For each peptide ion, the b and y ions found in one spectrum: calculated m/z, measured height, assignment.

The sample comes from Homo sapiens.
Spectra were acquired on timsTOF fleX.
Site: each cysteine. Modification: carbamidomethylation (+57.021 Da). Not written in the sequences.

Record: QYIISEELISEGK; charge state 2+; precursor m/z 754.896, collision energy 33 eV
292.129(43) "b2"
333.177(17) "y3"
405.213(71) "b3"
420.209(17) "y4"
518.297(29) "b4"
533.293(57) "y5"
605.329(18) "b5"
646.377(46) "y6"
734.372(5) "b6"
775.420(55) "y7"
863.415(31) "b7"
904.462(82) "y8"
976.499(26) "b8"
991.494(100) "y9"
1089.583(17) "b9"
1104.578(61) "y10"
1176.615(34) "b10"
1217.662(47) "y11"
1380.726(25) "y12"

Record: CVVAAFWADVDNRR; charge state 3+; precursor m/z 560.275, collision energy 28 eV
260.106(21) "b2"
445.263(24) "y3"
560.290(40) "y4"
625.307(44) "y10^2+"
659.358(4) "y5"
660.826(45) "y11^2+"
710.360(100) "y12^2+"
759.894(19) "y13^2+"
845.422(24) "y7"

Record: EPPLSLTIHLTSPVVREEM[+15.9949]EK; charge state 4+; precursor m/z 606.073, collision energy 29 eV
423.191(83) "y3"
524.271(85) "b5"
551.319(54) "b10^2+"
601.843(100) "b11^2+"
645.359(25) "b12^2+"
660.827(78) "y11^2+"
717.369(27) "y12^2+"
743.419(24) "b14^2+"
785.898(78) "y13^2+"
842.440(46) "y14^2+"
993.022(40) "y17^2+"

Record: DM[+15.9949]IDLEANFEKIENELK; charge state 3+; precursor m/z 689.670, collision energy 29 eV
263.070(58) "b2"
376.154(78) "b3"
491.181(50) "b4"
604.265(51) "b5"
632.333(74) "y10^2+"
667.851(100) "y11^2+"
732.372(97) "y12^2+"
733.307(41) "b6"
745.409(79) "y6"
788.914(78) "y13^2+"
846.428(99) "y14^2+"
873.504(68) "y7"
902.970(89) "y15^2+"
960.948(99) "b16^2+"
1263.658(72) "y10"

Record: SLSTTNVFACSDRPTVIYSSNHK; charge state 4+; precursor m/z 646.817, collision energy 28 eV
288.155(69) "b3"
368.175(44) "y6^2+"
424.717(86) "y7^2+"
485.247(44) "y4"
572.279(27) "y5"
703.362(52) "b7"
708.865(100) "y12^2+"
720.333(50) "b13^2+"
735.342(20) "y6"
752.381(69) "y13^2+"
768.859(50) "b14^2+"
819.383(68) "b15^2+"
832.396(35) "y14^2+"
848.426(48) "y7"
850.430(8) "b8"
867.915(8) "y15^2+"
941.449(85) "y16^2+"
947.495(45) "y8"
990.983(9) "y17^2+"
1048.005(87) "y18^2+"
1050.507(28) "b19^2+"
1081.498(11) "b10"
1098.529(21) "y19^2+"
1145.595(16) "y10"

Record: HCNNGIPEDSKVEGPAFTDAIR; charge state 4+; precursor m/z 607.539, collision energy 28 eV
292.106(53) "b5^2+"
361.695(55) "y6^2+"
412.140(62) "b3"
474.267(37) "y4"
575.315(51) "y5"
583.204(75) "b5"
696.288(68) "b6"
722.383(31) "y6"
753.383(52) "y14^2+"
793.420(33) "y7"
853.384(31) "b16^2+"
866.431(100) "y16^2+"
926.918(9) "b17^2+"
947.495(70) "y9"
1076.537(19) "y10"

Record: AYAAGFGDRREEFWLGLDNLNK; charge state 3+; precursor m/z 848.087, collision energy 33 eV
488.283(92) "y4"
753.320(64) "b8"
773.415(38) "y7"
828.881(100) "b14^2+"
895.471(91) "y14^2+"
1027.990(85) "b18^2+"
1085.011(45) "b19^2+"
1141.553(27) "b20^2+"
1198.575(28) "b21^2+"